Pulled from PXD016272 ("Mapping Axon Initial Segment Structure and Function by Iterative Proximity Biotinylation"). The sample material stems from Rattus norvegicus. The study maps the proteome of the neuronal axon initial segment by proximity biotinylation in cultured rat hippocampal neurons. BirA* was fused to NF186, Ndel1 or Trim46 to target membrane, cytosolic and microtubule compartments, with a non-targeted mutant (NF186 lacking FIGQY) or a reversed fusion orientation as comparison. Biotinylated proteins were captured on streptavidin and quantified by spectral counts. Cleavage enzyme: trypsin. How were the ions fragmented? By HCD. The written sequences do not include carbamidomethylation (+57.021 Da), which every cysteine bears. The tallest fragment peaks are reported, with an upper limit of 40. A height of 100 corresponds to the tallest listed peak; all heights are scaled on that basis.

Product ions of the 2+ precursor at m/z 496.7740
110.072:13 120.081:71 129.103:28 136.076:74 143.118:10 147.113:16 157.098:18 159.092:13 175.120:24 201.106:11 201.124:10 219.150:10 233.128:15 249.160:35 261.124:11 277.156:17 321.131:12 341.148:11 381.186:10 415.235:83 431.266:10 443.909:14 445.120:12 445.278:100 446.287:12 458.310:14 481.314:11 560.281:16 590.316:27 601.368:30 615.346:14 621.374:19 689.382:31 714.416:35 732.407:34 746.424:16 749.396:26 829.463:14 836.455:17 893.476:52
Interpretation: VGFVDNTIK
Estimated confidence: high, 99%
Calculated mass: 991.5338 Da
Precursor error: -0.4 ppm
Bond coverage: 5 of 8
Neutral mass: 991.533 Da
Residues the ladder does not order: D5-I8
Fragment annotation:
- imm F, 120.081
- a2, 129.103
- y1, 147.113
- b2, 157.098
- y5, 590.316
- y6, 689.382
- y7, 836.455
- y8, 893.476